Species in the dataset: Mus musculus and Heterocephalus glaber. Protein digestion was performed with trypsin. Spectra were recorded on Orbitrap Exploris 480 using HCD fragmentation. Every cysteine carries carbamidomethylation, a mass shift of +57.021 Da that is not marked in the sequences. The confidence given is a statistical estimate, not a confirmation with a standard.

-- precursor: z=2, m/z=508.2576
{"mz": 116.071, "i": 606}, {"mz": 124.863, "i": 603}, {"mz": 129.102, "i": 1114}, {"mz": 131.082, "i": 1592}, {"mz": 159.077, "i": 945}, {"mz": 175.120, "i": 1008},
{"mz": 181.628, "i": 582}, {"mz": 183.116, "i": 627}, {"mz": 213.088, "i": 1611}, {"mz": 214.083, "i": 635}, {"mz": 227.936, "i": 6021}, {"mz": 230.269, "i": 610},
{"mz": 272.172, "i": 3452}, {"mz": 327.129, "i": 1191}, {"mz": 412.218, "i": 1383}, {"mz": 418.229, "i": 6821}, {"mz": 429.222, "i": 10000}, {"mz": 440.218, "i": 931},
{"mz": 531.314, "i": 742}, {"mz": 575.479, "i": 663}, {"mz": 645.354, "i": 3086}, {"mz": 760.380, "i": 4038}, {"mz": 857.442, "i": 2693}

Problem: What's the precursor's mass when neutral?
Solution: 1014.501 Da, calculated as (m/z − 1.00728) × 2.

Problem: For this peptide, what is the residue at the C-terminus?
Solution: The residue is lysine (K).

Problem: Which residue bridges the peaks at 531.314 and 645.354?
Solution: The peaks are 114.040 apart, matching asparagine (N) with residue mass 114.043.

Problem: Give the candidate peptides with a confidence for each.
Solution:
  ASPDNLPSSK (99%)

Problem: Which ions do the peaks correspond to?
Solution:
418.229	y4
531.314	y5 +L
645.354	y6 +N
760.380	y7 +D
857.442	y8 +P
429.222	y8²⁺
159.077	b2 +AS
129.102	y1-H2O
131.082	a2
213.088	int. PD
327.129	int. PDN
412.218	int. NLPS